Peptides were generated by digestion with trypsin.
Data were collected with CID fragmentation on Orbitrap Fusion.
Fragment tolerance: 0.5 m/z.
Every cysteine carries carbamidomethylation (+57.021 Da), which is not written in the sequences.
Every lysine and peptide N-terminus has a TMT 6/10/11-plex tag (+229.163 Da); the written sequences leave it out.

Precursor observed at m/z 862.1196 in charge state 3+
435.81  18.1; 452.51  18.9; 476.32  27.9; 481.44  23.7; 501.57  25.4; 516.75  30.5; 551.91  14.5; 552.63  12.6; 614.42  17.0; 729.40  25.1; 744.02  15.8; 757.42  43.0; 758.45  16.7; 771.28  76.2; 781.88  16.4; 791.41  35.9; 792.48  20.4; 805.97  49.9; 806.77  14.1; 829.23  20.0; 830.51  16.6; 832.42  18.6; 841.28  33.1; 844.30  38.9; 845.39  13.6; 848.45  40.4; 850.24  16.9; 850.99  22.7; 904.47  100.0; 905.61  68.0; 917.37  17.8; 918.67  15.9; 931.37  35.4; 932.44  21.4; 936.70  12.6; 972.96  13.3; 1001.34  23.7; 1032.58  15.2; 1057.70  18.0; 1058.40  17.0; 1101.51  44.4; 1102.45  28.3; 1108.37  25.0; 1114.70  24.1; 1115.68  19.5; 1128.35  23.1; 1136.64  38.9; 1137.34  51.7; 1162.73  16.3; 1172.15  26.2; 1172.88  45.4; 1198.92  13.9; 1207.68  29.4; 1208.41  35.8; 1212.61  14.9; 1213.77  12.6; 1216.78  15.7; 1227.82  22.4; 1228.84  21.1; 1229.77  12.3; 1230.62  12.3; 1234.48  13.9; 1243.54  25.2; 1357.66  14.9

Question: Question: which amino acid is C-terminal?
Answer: Arginine, R.

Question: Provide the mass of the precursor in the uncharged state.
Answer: Subtract 1.00728 from the m/z and multiply the result by 3: 2583.337 Da.

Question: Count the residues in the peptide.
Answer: Length: 21 residues.

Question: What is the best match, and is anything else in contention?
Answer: VVMTMLPLLQQGLSDTNDHSR
Match confidence: 99%
Also possible: nothing close

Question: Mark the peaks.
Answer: {"729.40": "y6+", "844.30": "y7+", "931.37": "y8+", "1101.51": "y10+", "1357.66": "y12+", "841.28": "y15++", "791.41": "b5+", "904.47": "b6+", "1114.70": "b8+", "1227.82": "b9+", "771.28": "b12++", "845.39": "y7+ iso1", "905.61": "b6+ iso1", "932.44": "y8+ iso1", "1102.45": "y10+ iso1", "1115.68": "b8+ iso1", "1228.84": "b9+ iso1"}

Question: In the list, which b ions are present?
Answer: b5, b6, b8, b9 and b12.

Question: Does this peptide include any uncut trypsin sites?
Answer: It has none.

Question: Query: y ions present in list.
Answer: y6, y7, y8, y10, y12 and y15.